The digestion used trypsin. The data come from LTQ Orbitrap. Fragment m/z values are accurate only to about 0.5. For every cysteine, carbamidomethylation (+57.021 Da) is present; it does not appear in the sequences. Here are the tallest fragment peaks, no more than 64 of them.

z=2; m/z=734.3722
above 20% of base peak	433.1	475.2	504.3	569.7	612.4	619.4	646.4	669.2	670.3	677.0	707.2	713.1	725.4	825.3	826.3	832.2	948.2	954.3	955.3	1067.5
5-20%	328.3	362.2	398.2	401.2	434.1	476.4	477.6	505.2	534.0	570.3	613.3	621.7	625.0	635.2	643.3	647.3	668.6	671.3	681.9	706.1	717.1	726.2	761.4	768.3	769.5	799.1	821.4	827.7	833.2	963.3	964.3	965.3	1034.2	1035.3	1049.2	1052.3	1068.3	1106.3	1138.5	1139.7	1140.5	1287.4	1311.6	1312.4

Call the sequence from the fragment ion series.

The precursor at m/z 734.3722, charge 2+, has a neutral mass of 1466.730 Da.

y series, C-terminal end first, starting from the mass of water plus a proton (19.018):
y(n) 475.2: +456.2 = a gap (residues unknown)
y(n) 612.4: +137.2 = H
y(n) 669.2: +56.8 = G
y(n) 768.3: +99.1 = V
y(n) 825.3: +57.0 = G
y(n) 954.3: +129.0 = E
y(n) 1067.5: +113.2 = L/I
y(n) 1138.5: +71.0 = A
MH+ exceeds the last y ion by 329.2, corresponding to a gap (residues unknown)

Reading from the N-terminal end, the b series starts at a proton (1.007):
b(n) 643.3: +642.3 = a gap (residues unknown)
b(n) 1140.5: +497.2 = a gap (residues unknown)
b(n) 1287.4: +146.9 = F
From the final b ion to the full peptide (MH+, water subtracted): 162.3 = a gap (residues unknown)

Given the precursor mass, the b ion at 1140.5 and the y ion at 475.2 break bonds that are 147.0 apart: F

That gives [gap 329.2]ALEGVGHFF[gap 162.3]; these steps do not settle the rest. L is written for L/I.

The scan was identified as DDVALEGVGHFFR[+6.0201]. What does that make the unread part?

DDV weighs 329.122, for the gap of 329.2.
R[+6.0201] weighs 162.121, for the gap of 162.3.
The whole peptide comes to 1466.725 Da, against 1466.730 measured.

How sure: very strong
Fragment annotation:
475.2 y3
476.4 y3 isotope
569.7 y10++
612.4 y4
613.3 y4 isotope
619.4 y11++
643.3 b6
669.2 y5
670.3 y5 isotope
677.0 y12++
725.4 prec-H2O++
768.3 y6
769.5 y6 isotope
825.3 y7
826.3 y7 isotope
954.3 y8
955.3 y8 isotope
1067.5 y9
1068.3 y9 isotope
1138.5 y10
1139.7 y10 isotope
1140.5 b11
1287.4 b12